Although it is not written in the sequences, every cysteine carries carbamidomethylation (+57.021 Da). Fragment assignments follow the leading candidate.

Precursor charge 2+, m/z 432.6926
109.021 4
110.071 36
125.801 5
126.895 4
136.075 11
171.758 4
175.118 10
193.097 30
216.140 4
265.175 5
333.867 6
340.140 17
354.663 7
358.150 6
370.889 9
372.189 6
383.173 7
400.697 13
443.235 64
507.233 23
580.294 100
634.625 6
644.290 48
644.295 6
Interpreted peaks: y5-CH4SO at 580.294; y4-CH4SO at 443.235; immonium H at 110.071; a2 at 193.097; y4 at 507.233; b3-H2O at 340.140; precursor-CH4SO 2+ at 400.697; immonium Y at 136.075; y1 at 175.118; y5 at 644.295; b3 at 358.150
Ranking: {"GYHGM(+15.99)QR": "95%"}
Modifications: oxidation on M5 | Monoisotopic mass: 863.3708 Da | Mass error: -0.2 ppm | Explained intensity: 73% | Bond coverage: 3 of 6 | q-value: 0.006 | Measured neutral mass: 863.371 Da | Residues the ladder does not order: G1-Y2, G4-Q6

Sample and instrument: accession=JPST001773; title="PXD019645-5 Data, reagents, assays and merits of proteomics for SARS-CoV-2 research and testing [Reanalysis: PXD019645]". Peptides were generated by digestion with trypsin. The measurements were made on Orbitrap Fusion Lumos.